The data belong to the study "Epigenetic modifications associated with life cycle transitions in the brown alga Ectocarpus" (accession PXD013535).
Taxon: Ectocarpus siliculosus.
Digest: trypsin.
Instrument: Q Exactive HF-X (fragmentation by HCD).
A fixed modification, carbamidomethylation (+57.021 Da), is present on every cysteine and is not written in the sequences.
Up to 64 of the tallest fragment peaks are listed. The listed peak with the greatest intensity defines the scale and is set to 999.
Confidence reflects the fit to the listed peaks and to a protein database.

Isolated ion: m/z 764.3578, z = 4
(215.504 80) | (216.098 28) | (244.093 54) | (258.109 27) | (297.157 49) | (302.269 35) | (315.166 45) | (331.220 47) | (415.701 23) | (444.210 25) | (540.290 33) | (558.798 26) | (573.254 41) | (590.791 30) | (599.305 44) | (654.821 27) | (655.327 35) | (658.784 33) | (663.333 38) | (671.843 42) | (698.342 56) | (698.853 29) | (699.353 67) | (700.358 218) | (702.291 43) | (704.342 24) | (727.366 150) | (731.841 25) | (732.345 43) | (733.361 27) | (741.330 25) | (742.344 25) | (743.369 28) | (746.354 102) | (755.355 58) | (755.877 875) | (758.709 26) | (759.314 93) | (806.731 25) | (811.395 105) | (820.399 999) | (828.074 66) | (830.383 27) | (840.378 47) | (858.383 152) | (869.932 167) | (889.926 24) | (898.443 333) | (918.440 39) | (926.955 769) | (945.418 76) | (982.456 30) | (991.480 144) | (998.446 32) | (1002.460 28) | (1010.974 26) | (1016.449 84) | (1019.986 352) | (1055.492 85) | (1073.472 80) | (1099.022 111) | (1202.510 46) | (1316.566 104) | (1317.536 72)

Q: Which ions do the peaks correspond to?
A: 820.399 -> y14++, 755.877 -> y13++, 926.955 -> y17++, 1019.986 -> y19++, 898.443 -> y16++, 869.932 -> y15++, 858.383 -> b8, 727.366 -> y12++, 991.480 -> y18++, 1099.022 -> y21++, 811.395 -> y14-H2O++, 1316.566 -> b14, 759.314 -> b7, 1055.492 -> y20++, 1016.449 -> b10, 1073.472 -> b11, 945.418 -> b9, 244.093 -> GEG internal, 297.157 -> b3-H2O, 840.378 -> b8-H2O, 331.220 -> y2, 1202.510 -> b12, 315.166 -> b3, 599.305 -> y9++, 702.291 -> b6, 573.254 -> b5, 918.440 -> y17-NH3++, 663.333 -> y10++, 655.327 -> y10-NH3++ isotope, 658.784 -> b14++, 540.290 -> y4-NH3, 998.446 -> b10-H2O, 590.791 -> y9-NH3++, 982.456 -> y18-H2O++, 698.853 -> y11++, 216.098 -> SAG internal, 258.109 -> AGE internal, 830.383 -> a8, 654.821 -> y10-NH3++, 1010.974 -> y19-H2O++, 444.210 -> b4, 889.926 -> y16-NH3++

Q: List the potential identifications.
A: GKEEEEGVSAGEGGVEGGAQQQQQQPERR - firm

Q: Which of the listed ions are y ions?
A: y2, y9, y10, y11, y12, y13, y14, y15, y16, y17, y18, y19, y20 and y21.

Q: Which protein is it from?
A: Ribosomal protein L25, Ctc-form (Esi_0176_0029, D8LGR2), residues 124 to 152.